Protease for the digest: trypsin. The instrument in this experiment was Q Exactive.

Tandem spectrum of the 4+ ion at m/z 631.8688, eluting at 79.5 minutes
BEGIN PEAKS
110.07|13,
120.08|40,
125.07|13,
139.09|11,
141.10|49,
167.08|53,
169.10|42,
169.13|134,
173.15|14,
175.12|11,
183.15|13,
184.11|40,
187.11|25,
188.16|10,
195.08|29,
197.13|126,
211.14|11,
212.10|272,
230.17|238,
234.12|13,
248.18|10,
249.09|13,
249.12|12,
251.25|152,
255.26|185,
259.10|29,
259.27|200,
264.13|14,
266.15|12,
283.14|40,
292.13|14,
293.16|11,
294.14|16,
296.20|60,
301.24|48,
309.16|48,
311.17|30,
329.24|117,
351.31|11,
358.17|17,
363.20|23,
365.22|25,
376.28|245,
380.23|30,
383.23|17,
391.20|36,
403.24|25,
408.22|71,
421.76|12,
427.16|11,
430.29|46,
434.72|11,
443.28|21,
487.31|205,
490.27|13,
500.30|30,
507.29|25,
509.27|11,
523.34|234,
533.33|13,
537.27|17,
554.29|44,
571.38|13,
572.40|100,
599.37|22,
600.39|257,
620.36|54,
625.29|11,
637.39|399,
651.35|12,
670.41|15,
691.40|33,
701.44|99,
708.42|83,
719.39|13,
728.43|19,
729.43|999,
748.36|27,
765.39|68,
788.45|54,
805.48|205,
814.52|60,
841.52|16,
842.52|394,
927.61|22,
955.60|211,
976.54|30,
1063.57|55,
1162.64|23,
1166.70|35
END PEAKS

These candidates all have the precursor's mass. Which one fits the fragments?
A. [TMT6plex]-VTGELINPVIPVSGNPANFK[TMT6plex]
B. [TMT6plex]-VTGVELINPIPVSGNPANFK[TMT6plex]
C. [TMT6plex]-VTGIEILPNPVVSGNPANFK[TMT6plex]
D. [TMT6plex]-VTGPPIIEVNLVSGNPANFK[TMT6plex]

C; [TMT6plex]-VTGIEILPNPVVSGNPANFK[TMT6plex].

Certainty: 99%
Peaks accounted for: 120.08 immonium F | 141.10 PA-CO internal | 169.10 PA internal | 169.13 PV-CO internal | 183.15 LP-CO internal | 184.11 PN-CO internal | 187.11 VS internal | 197.13 PV internal | 211.14 LP internal | 212.10 PN internal | 230.17 whole tag | 259.10 SGN internal | 283.14 NPA internal | 296.20 PVV internal | 301.24 a1 | 309.16 PNP internal | 311.17 NPV internal | 329.24 b1 | 358.17 VSGN internal | 376.28 y1 | 383.23 PVVS internal | 403.24 y5²⁺ | 408.22 PNPV internal | 430.29 b2 | 487.31 b3 | 507.29 PNPVV internal | 523.34 y2 | 554.29 PVVSGN internal | 572.40 a4 | 600.39 b4 | 620.36 y3-NH3 | 637.39 y3 | 691.40 y4-NH3 | 701.44 a5 | 708.42 y4 | 729.43 b5 | 788.45 y5-NH3 | 805.48 y5 | 814.52 a6 | 842.52 b6 | 927.61 a7 | 955.60 b7 | 976.54 y7 | 1063.57 y8 | 1162.64 y9 | 1166.70 b9